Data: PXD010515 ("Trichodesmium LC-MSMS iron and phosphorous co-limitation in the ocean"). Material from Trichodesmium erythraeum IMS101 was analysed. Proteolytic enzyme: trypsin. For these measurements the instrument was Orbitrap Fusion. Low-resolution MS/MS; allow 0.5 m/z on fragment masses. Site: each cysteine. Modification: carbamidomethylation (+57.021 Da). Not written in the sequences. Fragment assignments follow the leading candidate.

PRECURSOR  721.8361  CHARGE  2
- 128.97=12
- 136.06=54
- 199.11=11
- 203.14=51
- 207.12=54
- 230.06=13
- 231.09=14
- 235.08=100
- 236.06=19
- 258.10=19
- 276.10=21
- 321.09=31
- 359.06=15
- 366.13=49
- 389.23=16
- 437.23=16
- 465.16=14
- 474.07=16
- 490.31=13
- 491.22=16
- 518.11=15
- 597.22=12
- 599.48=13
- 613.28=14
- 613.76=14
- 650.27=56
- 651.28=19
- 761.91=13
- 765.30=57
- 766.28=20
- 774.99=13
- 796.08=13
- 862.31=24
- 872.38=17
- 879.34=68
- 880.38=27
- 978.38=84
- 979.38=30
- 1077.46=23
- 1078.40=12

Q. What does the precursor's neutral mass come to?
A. Multiplying (m/z − 1.00728) by 2 gives a neutral mass of 1441.658 Da.

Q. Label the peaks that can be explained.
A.
276.10	y(2)
389.23	y(3)
490.31	y(4)
650.27	y(5)
765.30	y(6)
879.34	y(7)
978.38	y(8)
1077.46	y(9)
235.08	b(2)
366.13	b(3)
465.16	b(4)
128.97	y(1)-H2O
258.10	y(2)-H2O
862.31	y(7)-NH3
207.12	a(2)
437.23	a(4)
651.28	y(5) 13C
766.28	y(6) 13C
880.38	y(7) 13C
979.38	y(8) 13C
1078.40	y(9) 13C

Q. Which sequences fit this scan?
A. YAMVVNDCTIEK
Estimated probability: 0.99

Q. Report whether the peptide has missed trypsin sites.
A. Zero.

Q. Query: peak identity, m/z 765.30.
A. m/z 765.30 = y(6); the last 6 residues (DCTIEK), charge 1+.

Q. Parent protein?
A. Glutathione-dependent peroxiredoxin (Tery_0162, Q11A18), residues 133 to 144.

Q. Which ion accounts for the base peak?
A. For m/z 235.08, the assignment is b(2): the first 2 residues (YA), charge 1+.